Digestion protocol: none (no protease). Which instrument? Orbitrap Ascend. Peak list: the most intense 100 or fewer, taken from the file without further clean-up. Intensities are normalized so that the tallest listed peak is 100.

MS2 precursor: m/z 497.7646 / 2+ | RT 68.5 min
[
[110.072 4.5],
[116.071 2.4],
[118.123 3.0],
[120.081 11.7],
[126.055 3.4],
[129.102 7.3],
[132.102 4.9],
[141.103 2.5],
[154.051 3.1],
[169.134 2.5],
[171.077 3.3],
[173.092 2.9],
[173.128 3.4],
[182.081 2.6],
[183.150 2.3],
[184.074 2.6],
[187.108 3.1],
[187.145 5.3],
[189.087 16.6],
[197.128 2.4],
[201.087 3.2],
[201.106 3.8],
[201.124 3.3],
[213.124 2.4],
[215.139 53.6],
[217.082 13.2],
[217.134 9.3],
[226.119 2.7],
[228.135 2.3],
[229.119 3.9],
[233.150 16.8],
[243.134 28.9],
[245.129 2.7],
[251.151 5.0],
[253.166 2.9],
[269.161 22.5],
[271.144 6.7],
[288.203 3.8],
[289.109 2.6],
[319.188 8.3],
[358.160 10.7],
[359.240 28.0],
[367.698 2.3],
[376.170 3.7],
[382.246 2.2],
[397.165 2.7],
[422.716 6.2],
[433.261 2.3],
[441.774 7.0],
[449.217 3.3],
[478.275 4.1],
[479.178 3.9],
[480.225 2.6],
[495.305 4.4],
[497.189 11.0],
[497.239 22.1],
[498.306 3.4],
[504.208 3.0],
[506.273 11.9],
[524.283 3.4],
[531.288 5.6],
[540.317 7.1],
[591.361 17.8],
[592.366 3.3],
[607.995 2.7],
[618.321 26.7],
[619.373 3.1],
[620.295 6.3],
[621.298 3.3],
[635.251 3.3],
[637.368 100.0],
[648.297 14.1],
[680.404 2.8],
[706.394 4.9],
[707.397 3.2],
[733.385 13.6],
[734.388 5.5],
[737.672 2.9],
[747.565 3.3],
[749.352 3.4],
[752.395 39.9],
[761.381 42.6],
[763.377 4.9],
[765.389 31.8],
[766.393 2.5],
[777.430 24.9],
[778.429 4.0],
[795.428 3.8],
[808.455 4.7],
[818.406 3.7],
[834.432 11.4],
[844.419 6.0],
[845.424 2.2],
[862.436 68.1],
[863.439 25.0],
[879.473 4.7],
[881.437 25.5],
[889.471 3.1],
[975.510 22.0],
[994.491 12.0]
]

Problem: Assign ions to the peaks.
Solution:
ion	m/z
y6	637.368
a2	215.139
y7	752.395
b2	243.134
y8	881.437
y2	269.161
internal PGTLH	506.273
b3	358.160
y6 2+	319.188
y5	540.317
y2-H2O	251.151
y1	132.102
imm(H)	110.072
y7-H2O 2+	367.698
y3	382.246

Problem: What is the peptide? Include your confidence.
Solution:
1. IEDPGTLHI	secure
Likely interfering peptide: MPFSGDIRA (2+, m/z 497.25): y3 359.240, b3 376.170, y5 531.288, y6 618.321, b6 635.251, y7 765.389